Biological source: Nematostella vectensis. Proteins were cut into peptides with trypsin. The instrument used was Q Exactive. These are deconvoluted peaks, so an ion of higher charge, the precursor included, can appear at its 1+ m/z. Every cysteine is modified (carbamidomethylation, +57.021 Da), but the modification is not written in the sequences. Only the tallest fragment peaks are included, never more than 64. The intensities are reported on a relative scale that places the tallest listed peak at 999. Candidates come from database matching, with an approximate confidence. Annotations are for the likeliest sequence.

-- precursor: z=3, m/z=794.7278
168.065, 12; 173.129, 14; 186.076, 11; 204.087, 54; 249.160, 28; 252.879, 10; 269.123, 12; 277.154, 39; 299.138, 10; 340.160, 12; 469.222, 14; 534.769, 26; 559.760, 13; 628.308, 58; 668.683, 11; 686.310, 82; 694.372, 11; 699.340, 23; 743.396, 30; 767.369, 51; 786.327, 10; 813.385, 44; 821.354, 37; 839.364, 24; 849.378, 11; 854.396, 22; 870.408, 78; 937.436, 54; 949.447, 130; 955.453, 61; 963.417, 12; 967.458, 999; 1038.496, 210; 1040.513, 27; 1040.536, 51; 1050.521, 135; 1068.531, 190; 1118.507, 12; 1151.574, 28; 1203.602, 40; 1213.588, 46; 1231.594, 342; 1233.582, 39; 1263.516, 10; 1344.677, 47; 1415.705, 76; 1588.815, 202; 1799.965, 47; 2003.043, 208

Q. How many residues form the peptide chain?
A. Its length is 23 residues.

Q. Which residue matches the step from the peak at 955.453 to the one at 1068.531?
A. Measured gap 113.078 versus residue mass 113.084: a match to leucine or isoleucine (L/I).

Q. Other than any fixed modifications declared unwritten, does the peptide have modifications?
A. None to report.

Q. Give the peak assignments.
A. 628.31 y6; 699.34 y7 +A; 813.39 y8 +N; 870.41 y9 +G; 967.46 y10 +P; 1038.50 y11 +A; 1151.57 y12 +I; 767.37 b7; 854.40 b8 +S; 955.45 b9 +T; 1068.53 b10 +I; 534.77 b10^2; 1231.59 b11 +Y; 1344.68 b12 +I; 1415.71 b13 +A; 949.45 y10-H2O; 937.44 b9-H2O; 469.22 b9-H2O^2; 1050.52 b10-H2O; 1213.59 b11-H2O; 173.13 a2; 1040.54 a10; 1203.60 a11; 249.16 int. IY-CO; 269.12 int. PGN; 277.15 int. IY; 340.16 int. APGN

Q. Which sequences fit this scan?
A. LSQSDHVSTIYIAPGNAGTEGHK [0.99]

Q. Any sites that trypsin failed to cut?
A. No missed sites.

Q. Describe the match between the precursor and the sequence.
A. The error is +0.2 ppm relative to the theoretical m/z of 794.7277.

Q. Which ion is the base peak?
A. At m/z 967.458: y10, corresponding to the last 10 residues (PGNAGTEGHK), charge 1+.